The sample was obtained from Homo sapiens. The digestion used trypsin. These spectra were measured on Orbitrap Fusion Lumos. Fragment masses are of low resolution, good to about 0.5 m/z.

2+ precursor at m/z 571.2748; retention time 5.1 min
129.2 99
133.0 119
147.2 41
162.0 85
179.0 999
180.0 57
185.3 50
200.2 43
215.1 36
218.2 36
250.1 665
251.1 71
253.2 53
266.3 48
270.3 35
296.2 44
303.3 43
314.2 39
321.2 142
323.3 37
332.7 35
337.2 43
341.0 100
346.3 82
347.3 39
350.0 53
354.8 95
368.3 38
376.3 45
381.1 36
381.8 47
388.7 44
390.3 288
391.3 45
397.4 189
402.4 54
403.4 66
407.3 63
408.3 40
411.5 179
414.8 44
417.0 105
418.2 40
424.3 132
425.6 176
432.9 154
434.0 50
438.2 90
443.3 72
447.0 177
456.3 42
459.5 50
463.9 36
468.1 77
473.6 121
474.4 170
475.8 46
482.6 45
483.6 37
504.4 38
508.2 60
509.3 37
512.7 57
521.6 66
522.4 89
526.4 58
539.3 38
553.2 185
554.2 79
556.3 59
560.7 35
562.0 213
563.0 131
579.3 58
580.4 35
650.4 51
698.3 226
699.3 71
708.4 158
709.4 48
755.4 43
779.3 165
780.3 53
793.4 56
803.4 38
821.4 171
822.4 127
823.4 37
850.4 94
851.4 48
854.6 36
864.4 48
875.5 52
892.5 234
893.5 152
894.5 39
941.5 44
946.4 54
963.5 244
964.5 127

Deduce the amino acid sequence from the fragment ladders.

The precursor's neutral mass is 1140.535 Da, given m/z 571.2748 and charge 2+.

Start at 19.018 (water plus a proton) and follow the y series from the C-terminus:
y1 179.0: +160.0 = C(+57.02)
y2 250.1: +71.1 = A
y3 321.2: +71.1 = A
MH+ exceeds the last y ion by 820.3, corresponding to residues left unassigned

Starting from a proton (1.007), the b series reads from the N-terminus:
b2 266.3: +265.3 = a gap, perhaps H + K/Q
b4 508.2: +241.9 = a gap, perhaps E + L/I, or K/Q + N
b5 579.3: +71.1 = A
b6 708.4: +129.1 = E
b7 821.4: +113.0 = L/I
b8 892.5: +71.1 = A
b9 963.5: +71.0 = A
(MH+ - H2O) less the final b ion: 160.0 = C(+57.02)

That gives {265.3}{241.9}AELAAC(+57.02); these steps do not settle the rest. Read L as L or I.

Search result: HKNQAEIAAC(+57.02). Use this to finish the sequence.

Gap 265.3 -> HK (265.154)
Gap 241.9 -> NQ (242.102)
The peptide's calculated mass is 1140.535 Da.

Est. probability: 0.99
What each peak is: 179.0 [y(1)] | 250.1 [y(2)] | 321.2 [y(3)] | 266.3 [b(2)] | 508.2 [b(4)] | 579.3 [b(5)] | 708.4 [b(6)] | 354.8 [b(6)++] | 821.4 [b(7)] | 892.5 [b(8)] | 447.0 [b(8)++] | 963.5 [b(9)] | 803.4 [b(7)-H2O] | 875.5 [b(8)-NH3] | 946.4 [b(9)-NH3] | 709.4 [b(6) 13C] | 893.5 [b(8) 13C] | 964.5 [b(9) 13C]